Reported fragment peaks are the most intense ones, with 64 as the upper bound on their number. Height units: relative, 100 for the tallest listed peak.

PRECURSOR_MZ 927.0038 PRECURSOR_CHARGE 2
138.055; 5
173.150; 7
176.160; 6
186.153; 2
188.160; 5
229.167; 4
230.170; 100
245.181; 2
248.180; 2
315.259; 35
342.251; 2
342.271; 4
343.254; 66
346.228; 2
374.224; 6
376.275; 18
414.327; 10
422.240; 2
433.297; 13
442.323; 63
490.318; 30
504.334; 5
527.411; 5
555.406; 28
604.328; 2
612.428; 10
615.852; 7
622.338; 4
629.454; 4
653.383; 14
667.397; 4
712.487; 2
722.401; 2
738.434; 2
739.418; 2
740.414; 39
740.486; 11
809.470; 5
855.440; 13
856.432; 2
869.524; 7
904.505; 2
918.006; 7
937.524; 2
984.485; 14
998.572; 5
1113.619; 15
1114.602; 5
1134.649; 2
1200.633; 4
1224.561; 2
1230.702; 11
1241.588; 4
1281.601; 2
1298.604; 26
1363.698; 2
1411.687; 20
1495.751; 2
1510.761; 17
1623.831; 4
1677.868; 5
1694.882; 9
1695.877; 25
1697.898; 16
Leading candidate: (+229.16)-IVLGQEQ(+0.98)DSYGGK(+229.16) (very strong)
Mods: a TMT 6/10/11-plex tag on the N-terminus, deamidation on Q7 and a TMT 6/10/11-plex tag on K13
Formula: C76[13C]8H135N17[15N]2O27
Error: -2.9 ppm
Intensity explained: 76%
Protein match: Serum amyloid P-component (APCS, P02743)
Organism: Homo sapiens
Neutral mass: 1851.993 Da
Residues the ladder does not order: none
Interpreted peaks:
138.055; 5 = none
173.150; 7 = none
176.160; 6 = none
186.153; 2 = none
188.160; 5 = none
229.167; 4 = none
230.170; 100 = whole tag
245.181; 2 = none
248.180; 2 = none
315.259; 35 = a1
342.251; 2 = none
342.271; 4 = none
343.254; 66 = b1
346.228; 2 = none
374.224; 6 = none
376.275; 18 = y1
414.327; 10 = a2
422.240; 2 = none
433.297; 13 = y2
442.323; 63 = b2
490.318; 30 = y3
504.334; 5 = none
527.411; 5 = a3
555.406; 28 = b3
604.328; 2 = none
612.428; 10 = b4
615.852; 7 = none
622.338; 4 = none
629.454; 4 = none
653.383; 14 = y4
667.397; 4 = none
712.487; 2 = a5
722.401; 2 = y5-H2O
738.434; 2 = none
739.418; 2 = none
740.414; 39 = y5
740.486; 11 = b5
809.470; 5 = none
855.440; 13 = y6
856.432; 2 = none
869.524; 7 = b6
904.505; 2 = none
918.006; 7 = prec-H2O^2
937.524; 2 = none
984.485; 14 = y7
998.572; 5 = b7
1113.619; 15 = none
1114.602; 5 = none
1134.649; 2 = none
1200.633; 4 = b9
1224.561; 2 = y9-NH3
1230.702; 11 = none
1241.588; 4 = y9
1281.601; 2 = none
1298.604; 26 = y10
1363.698; 2 = b10
1411.687; 20 = y11
1495.751; 2 = none
1510.761; 17 = y12
1623.831; 4 = none
1677.868; 5 = none
1694.882; 9 = none
1695.877; 25 = none
1697.898; 16 = none

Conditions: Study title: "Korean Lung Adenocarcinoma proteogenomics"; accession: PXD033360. Organism(s): Homo sapiens. Digested with trypsin. The instrument in this experiment was Q Exactive; ions were fragmented by HCD.